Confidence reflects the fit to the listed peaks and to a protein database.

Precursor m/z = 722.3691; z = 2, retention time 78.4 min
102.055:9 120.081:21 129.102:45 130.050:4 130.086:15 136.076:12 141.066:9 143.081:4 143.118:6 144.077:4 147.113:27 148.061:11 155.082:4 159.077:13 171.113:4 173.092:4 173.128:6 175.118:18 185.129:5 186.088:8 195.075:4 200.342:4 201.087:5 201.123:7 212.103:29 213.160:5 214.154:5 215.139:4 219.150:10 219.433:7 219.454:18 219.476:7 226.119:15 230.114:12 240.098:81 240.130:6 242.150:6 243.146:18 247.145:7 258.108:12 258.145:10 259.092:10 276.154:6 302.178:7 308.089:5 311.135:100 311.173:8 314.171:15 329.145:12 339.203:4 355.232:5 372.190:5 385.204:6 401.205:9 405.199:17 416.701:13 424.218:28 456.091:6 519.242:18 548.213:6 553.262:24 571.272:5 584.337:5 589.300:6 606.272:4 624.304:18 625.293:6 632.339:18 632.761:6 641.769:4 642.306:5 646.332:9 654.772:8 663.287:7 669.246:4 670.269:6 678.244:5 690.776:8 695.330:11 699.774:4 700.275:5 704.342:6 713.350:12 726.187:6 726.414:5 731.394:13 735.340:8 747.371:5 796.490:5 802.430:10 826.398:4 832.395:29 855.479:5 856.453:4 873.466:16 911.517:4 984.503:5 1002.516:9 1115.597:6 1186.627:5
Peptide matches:
* E(+57.02)AALEAAVLNKEE, probability 70%
Observed mass: 1442.724 Da
Interpreted peaks:
imm E 102.055
y_1-H2O 130.050
int AA 143.081
int AV-CO 143.118
y_1 148.061
a_1 159.077
int AV 171.113
int EA-CO 173.092
int AL 185.129
int EA 201.087
int VL 213.160
a_2 230.114
b_2-H2O 240.098
int AAV 242.150
int NK 243.146
b_2 258.108
int KE 258.145
y_2-H2O 259.092
b_3-H2O 311.135
int ALE 314.171
b_3 329.145
int AAVL 355.232
int NKE 372.190
y_3 405.199
b_4-H2O 424.218
y_4 519.242
b_5-H2O 553.262
b_5 571.272
b_6-H2O 624.304
b_6 642.306
b_7-H2O 695.330
b_7 713.350
y_6 731.394
y_7 802.430
y_8 873.466
y_9-H2O 984.503
y_9 1002.516
y_10 1115.597
y_11 1186.627

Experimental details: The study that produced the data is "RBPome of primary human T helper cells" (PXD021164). Species: Homo sapiens. Recorded for this sample: material: CD4+ T helper cells (TH0 culture); treatment: UV crosslinking; extract: oligo-dT RNA interactome capture eluate, RNase treated. Digest: trypsin. The fragmentation method was HCD, and the measurements were made on Q Exactive HF.